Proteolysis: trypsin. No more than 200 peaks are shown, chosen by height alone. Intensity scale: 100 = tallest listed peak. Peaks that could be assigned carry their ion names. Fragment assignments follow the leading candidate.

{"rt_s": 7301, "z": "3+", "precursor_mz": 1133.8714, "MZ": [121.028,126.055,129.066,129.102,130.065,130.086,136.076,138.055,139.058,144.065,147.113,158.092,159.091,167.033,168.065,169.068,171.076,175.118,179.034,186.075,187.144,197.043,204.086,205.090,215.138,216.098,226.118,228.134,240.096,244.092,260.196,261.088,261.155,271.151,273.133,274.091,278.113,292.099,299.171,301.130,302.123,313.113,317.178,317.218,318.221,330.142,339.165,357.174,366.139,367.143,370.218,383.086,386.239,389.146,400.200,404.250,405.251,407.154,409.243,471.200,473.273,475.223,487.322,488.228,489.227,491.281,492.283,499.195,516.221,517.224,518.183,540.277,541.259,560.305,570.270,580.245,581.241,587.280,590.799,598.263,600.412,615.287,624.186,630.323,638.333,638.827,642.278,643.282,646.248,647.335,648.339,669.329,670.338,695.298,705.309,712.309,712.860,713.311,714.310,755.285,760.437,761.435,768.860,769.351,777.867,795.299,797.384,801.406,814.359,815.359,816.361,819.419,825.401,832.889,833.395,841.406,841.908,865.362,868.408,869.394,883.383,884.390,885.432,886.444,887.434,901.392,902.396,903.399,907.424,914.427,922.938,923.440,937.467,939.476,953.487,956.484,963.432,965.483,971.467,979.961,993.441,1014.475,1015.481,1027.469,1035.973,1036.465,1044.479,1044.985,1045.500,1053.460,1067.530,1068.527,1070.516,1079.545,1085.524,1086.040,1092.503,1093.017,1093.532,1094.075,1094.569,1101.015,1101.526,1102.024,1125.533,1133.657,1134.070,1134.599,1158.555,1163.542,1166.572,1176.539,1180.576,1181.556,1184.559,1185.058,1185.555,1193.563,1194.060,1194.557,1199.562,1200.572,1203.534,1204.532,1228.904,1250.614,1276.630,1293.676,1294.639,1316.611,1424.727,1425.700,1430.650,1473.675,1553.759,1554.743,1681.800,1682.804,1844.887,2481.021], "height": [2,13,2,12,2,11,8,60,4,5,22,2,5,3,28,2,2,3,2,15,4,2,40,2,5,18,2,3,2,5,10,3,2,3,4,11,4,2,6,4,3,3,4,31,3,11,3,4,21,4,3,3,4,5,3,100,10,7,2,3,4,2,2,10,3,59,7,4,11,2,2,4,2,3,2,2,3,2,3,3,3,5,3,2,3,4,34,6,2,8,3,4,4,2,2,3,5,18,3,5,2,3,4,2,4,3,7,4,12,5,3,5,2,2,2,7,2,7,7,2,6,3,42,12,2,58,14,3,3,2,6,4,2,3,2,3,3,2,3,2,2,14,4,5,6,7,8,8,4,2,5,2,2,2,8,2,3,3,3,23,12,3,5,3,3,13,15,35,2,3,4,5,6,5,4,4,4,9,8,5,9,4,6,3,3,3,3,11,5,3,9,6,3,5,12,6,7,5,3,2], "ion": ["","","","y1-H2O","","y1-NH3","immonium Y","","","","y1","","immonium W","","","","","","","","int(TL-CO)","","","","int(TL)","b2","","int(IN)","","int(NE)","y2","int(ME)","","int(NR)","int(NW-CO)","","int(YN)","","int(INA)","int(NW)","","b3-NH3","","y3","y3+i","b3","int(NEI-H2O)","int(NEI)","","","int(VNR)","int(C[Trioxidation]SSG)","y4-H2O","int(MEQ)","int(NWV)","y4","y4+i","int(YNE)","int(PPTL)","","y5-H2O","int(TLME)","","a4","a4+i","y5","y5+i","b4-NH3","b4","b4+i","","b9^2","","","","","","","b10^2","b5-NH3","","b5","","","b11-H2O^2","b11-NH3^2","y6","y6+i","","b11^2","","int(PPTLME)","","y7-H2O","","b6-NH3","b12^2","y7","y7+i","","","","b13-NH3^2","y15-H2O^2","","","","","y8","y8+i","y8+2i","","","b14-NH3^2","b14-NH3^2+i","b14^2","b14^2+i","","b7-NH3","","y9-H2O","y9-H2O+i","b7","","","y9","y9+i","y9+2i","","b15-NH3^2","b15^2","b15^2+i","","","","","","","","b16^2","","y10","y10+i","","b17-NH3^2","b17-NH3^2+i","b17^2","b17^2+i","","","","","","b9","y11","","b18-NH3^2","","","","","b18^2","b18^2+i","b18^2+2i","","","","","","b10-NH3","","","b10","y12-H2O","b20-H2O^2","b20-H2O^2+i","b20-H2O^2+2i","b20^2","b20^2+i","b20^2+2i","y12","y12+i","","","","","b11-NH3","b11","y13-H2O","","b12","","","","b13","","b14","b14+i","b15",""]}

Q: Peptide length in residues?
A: It contains 30 residues.

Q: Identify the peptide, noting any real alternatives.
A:
1. TNNWVNRPPTLMEQYNEINAISTAC[Trioxidation]SSGLK, high, 90%